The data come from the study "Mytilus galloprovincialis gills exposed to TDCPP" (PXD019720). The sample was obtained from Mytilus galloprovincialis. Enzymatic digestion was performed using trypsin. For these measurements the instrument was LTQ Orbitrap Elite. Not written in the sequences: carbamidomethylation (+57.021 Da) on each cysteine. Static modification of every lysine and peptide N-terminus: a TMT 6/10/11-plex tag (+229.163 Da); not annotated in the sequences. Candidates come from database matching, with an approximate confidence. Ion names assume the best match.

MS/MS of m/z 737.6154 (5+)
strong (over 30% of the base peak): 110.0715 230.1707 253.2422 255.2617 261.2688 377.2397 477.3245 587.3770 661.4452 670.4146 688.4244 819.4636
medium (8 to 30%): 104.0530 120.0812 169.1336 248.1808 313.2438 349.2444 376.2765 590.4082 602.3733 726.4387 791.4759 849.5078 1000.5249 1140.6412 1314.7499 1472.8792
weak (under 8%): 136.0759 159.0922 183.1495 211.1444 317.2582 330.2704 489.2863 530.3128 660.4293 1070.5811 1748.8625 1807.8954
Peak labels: 376.2765 -> y1 +K; 477.3245 -> y2 +T; 590.4082 -> y3 +I; 661.4452 -> y4 +A; 849.5078 -> y6 +GM; 1140.6412 -> y9 +PGH; 1070.5811 -> y15++; 377.2397 -> b1 +F; 587.3770 -> b3 +PL; 688.4244 -> b4 +T; 819.4636 -> b5 +M; 670.4146 -> b4-H2O; 349.2444 -> a1; 660.4293 -> a4; 183.1495 -> internal PL-CO; 211.1444 -> internal PL; 530.3128 -> internal DGK; 726.4387 -> internal PVDGK; 1000.5249 -> internal PTWEEK; 104.0530 -> immonium M; 110.0715 -> immonium H; 120.0812 -> immonium F; 159.0922 -> immonium W; 230.1707 -> tag ion
Proposed peptides:
1. FPLTMPVDGKPTWEEKPGHGMAITK, 90%
Chemical formula: C158[13C]16H275N35[15N]4O43S2; Theoretical neutral mass: 3683.0391 Da; Measured neutral mass: 3683.041 Da; Stretches of unproven order: P2-L3, P6-K10, P11-K16, P17-H19, G20-M21